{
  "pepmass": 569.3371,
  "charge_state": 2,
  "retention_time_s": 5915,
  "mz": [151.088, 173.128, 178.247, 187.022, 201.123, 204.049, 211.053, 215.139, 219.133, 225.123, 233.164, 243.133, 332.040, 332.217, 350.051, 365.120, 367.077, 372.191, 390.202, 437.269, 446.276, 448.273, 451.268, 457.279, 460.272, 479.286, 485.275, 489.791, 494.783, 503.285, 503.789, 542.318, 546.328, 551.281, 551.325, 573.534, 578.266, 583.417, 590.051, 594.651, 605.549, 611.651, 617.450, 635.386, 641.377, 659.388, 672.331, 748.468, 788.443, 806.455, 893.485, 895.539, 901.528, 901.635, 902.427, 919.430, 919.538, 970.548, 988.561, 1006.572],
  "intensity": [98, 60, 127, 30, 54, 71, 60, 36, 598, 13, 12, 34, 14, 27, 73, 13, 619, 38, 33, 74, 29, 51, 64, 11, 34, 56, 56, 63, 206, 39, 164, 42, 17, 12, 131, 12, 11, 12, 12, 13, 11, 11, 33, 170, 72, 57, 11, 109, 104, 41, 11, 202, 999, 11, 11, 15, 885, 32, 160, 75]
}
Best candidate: ELFLRFISL
How sure: very strong, 99%
PTMs: none; Molecular formula: C56H88N12O13; Cleavages seen: 7 of 8; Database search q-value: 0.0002; From protein: Translation initiation factor eIF2B subunit alpha (EIF2B1, Q14232); Residues: 70-78; Protein's organism: Homo sapiens; Order not fixed by the main ion series: E1-L2
Fragment matches: 201.123 y2-H2O; 215.139 a2; 219.133 y2; 225.123 b2-H2O; 243.133 b2; 332.217 y3; 372.191 b3-H2O; 390.202 b3; 448.273 y7++; 451.268 b7-H2O++; 460.272 b7++; 479.286 y4; 485.275 b4-H2O; 494.783 b8-H2O++; 503.285 b4; 503.789 b8++; 635.386 y5; 641.377 b5-H2O; 659.388 b5; 748.468 y6; 788.443 b6-H2O; 806.455 b6; 895.539 y7; 901.528 b7-H2O; 919.538 b7; 988.561 b8-H2O; 1006.572 b8

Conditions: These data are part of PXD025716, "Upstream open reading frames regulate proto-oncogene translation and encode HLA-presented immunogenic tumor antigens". Biological source: Homo sapiens. Conditions of this sample: material: CD34-enriched hematopoietic progenitor cells from mobilized blood; clinical group: benign (no hematological malignancy); extract: HLA class I peptides (W6/32 immunoaffinity); method: nano-LC-MS/MS, Orbitrap Fusion Lumos, CID, positive. The peptides were analyzed without enzymatic digestion. Fragmentation used: CID.